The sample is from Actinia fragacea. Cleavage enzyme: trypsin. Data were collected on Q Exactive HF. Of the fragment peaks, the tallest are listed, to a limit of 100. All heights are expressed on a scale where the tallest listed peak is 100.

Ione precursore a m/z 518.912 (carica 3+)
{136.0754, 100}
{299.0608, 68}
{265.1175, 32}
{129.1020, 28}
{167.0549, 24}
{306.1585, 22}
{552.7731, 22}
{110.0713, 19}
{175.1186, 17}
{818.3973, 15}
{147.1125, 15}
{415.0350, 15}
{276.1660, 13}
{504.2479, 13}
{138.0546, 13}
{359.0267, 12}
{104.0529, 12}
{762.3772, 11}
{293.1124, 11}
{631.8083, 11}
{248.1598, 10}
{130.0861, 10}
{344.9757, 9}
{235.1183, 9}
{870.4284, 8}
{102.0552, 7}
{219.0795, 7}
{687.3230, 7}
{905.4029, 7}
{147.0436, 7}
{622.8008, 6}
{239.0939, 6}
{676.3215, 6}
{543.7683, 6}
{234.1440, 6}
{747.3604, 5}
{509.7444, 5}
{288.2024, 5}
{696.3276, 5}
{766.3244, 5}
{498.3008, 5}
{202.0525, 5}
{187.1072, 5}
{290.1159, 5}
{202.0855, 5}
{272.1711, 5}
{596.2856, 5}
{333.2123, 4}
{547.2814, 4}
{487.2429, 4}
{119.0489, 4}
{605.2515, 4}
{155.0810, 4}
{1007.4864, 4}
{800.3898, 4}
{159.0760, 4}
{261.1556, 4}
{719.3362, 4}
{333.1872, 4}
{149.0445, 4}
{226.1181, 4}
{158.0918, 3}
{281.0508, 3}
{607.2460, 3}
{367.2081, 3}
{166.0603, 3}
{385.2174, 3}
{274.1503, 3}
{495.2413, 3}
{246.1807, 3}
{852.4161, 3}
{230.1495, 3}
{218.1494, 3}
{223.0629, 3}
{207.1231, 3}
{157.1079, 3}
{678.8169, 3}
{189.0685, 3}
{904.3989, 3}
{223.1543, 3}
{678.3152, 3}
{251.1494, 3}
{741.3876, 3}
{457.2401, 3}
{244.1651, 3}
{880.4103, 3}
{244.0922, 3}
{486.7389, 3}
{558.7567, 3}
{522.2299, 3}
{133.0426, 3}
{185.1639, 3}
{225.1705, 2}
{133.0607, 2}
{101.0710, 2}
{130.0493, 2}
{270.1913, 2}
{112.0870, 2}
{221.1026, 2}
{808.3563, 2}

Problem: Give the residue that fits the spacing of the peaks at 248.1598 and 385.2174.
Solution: The gap comes to 137.0576. The residue that fits is histidine (H), residue mass 137.0589.

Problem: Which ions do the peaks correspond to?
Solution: 147.1125 (y1), 248.1598 (y2), 385.2174 (y3), 498.3008 (y4), 741.3876 (y6), 870.4284 (y7), 1007.4864 (y8), 504.2479 (y8^2), 552.7731 (y9^2), 596.2856 (y10^2), 631.8083 (y11^2), 696.3276 (y12^2), 293.1124 (b2), 129.1020 (y1-18), 130.0861 (y1-17), 230.1495 (y2-18), 367.2081 (y3-18), 852.4161 (y7-18), 495.2413 (y8-18^2), 543.7683 (y9-18^2), 622.8008 (y11-18^2), 687.3230 (y12-18^2), 265.1175 (a2), 607.2460 (int PHEQD), 101.0710 (imm. Q), 102.0552 (imm. E), 110.0713 (imm. H), 136.0754 (imm. Y)

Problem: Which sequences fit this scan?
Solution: YEASPHEQDLHTK
Certainty: 99%